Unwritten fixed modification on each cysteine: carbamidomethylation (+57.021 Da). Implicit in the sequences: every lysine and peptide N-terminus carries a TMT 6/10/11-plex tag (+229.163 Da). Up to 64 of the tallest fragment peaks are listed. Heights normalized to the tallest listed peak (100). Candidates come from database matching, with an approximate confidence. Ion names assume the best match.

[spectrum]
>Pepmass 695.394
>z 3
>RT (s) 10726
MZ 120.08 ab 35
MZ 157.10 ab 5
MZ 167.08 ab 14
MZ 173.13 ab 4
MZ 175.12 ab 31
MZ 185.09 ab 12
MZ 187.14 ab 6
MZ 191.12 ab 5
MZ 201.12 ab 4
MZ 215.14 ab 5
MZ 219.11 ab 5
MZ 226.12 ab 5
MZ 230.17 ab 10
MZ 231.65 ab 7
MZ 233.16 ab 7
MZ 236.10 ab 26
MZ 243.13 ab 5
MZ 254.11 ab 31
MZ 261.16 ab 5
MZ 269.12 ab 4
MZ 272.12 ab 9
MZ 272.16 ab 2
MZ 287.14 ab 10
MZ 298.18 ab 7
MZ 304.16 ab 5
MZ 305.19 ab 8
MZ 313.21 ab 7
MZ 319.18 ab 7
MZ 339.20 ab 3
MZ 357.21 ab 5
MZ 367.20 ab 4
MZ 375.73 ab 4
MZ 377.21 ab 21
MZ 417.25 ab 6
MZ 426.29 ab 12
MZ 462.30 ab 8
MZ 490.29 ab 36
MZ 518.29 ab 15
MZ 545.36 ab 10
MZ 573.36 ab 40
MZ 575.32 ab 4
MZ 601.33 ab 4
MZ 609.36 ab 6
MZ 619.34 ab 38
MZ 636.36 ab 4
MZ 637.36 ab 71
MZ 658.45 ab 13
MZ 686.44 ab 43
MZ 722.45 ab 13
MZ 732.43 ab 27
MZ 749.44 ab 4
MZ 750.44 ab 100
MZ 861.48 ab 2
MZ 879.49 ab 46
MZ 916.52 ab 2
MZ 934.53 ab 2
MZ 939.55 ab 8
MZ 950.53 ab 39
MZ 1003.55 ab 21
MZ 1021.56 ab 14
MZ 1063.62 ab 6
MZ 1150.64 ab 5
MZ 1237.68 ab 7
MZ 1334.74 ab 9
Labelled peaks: 175.12 y1 +R, 304.16 y2 +E, 417.25 y3 +L, 518.29 y4 +T, 619.34 y5 +T, 732.43 y6 +L, 879.49 y7 +F, 950.53 y8 +A, 1063.62 y9 +I, 1150.64 y10 +S, 1237.68 y11 +S, 1334.74 y12 +P, 377.21 b1 +M(+15.99), 490.29 b2 +I, 637.36 b3 +F, 750.44 b4 +I, 934.53 b6 +PS, 1021.56 b7 +S, 287.14 y2-NH3, 601.33 y5-H2O, 861.48 y7-H2O, 426.29 b2-CH4SO, 573.36 b3-CH4SO, 686.44 b4-CH4SO, 916.52 b6-H2O, 1003.55 b7-H2O, 462.30 a2, 609.36 a3, 722.45 a4, 157.10 int. PS-CO, 167.08 int. PS-H2O, 173.13 int. SI-CO, 185.09 int. PS, 187.14 int. LT-CO, 191.12 int. AF-CO, 201.12 int. SI, 215.14 int. LT, 219.11 int. AF, 233.16 int. IF-CO, 243.13 int. LE, 254.11 int. PSS-H2O, 261.16 int. IF, 272.12 int. PSS, 272.16 int. SIA, 298.18 int. IPS, 120.08 imm(F), 230.17 cleaved tag
Top hit: M(+15.99)IFIPSSIAFLTTLER
Estimated probability: 0.99
Molecular formula: C94[13C]4H159N20[15N]O26S
Calculated mass: 2083.1590 Da
Matched intensity: 87%
Bonds covered: 15 of 15
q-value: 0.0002
Protein: Estradiol 17-beta-dehydrogenase 11 (HSD17B11, Q8NBQ5)
Residues: 256-271

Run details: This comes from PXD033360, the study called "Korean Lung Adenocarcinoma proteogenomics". organism=Homo sapiens. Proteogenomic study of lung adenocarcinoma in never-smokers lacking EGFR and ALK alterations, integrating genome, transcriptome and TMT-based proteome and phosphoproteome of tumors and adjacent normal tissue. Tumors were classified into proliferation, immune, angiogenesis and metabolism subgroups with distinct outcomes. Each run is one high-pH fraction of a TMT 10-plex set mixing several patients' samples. Conditions of this sample: material: lung tissue; clinical group: never-smoker lung adenocarcinoma without EGFR or ALK alteration; extract: tryptic peptides, high-pH reversed-phase fraction, global proteome; fraction: 3. Protein cleavage by trypsin. MS2 spectra: HCD, acquired on Q Exactive.